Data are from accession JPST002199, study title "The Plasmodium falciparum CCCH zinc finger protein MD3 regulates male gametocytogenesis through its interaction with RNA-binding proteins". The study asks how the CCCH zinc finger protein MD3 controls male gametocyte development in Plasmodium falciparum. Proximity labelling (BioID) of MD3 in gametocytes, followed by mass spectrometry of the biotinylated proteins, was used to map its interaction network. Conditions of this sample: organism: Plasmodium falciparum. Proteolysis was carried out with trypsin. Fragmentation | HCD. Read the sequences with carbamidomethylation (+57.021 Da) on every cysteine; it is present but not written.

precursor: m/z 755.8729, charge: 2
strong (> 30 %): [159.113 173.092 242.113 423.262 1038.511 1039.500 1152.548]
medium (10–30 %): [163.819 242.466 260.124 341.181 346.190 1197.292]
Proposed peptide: TASVNGSEENVYLK
Match confidence: 0.90
Not ruled out: none in contention
Molecular formula: C64H103N17O25 | Backbone bonds with an ion: 5 of 13 | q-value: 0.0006 | Neutral mass: 1509.731 Da
Matched peaks:
ion	m/z
b2	173.092
b3-H2O	242.113
b3	260.124
b4-H2O	341.181
y3	423.262
y9	1038.511
y10	1152.548